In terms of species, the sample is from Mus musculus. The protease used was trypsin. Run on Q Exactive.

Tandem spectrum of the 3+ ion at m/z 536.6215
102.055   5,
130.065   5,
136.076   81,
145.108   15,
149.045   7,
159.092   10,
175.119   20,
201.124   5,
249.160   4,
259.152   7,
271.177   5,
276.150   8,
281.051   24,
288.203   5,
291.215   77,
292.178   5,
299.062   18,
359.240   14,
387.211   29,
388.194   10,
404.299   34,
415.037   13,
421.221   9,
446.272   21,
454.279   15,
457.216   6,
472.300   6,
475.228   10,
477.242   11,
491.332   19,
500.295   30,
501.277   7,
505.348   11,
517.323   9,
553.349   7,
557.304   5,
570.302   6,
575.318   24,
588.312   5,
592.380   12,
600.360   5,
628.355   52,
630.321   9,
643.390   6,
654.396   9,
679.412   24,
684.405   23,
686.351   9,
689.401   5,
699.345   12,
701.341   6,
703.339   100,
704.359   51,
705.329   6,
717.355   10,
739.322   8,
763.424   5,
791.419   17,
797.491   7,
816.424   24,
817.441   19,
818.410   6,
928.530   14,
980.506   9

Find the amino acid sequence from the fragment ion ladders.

A neutral mass of 1606.843 Da follows from the precursor at m/z 536.6215 with charge 3+.

Starting from water plus a proton (19.018), the y series reads from the C-terminus:
y1 175.119: +156.101 = R
y2 288.203: +113.084 = L/I
y3 359.240: +71.037 = A
y4 446.272: +87.032 = S
y5 575.318: +129.046 = E
y6 704.359: +129.041 = E
y7 817.441: +113.082 = L/I
y8 980.506: +163.065 = Y
From the end of the y ladder to the whole peptide (MH+): 627.34 = a stretch that the mass alone does not identify

b-ion ladder, read starting at the N-terminus, from a single proton (1.007):
b1 259.152: +258.145 = N with the terminal +144.10
b2 387.211: +128.059 = Q
b3 500.295: +113.084 = L/I
b4 628.355: +128.060 = Q
b5 791.419: +163.064 = Y

The matched sequence, [+144.1021]-NQLQYLEESAIR, has a theoretical mass of 1606.844 Da. These steps cannot tell L from I.

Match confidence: 99%
Matched peaks:
- 136.076: imm. Y
- 628.355: b4+
- 704.359: y6+
- 500.295: b3+
- 387.211: b2+
- 575.318: y5+
- 446.272: y4+
- 175.119: y1+
- 817.441: y7+
- 791.419: b5+
- 145.108: cleaved tag
- 359.240: y3+
- 686.351: y6-H2O+
- 980.506: y8+
- 259.152: b1+
- 472.300: a3+
- 763.424: a5+
- 102.055: imm. E
- 271.177: y2-NH3+
- 288.203: y2+
- 557.304: y5-H2O+
- 600.360: a4+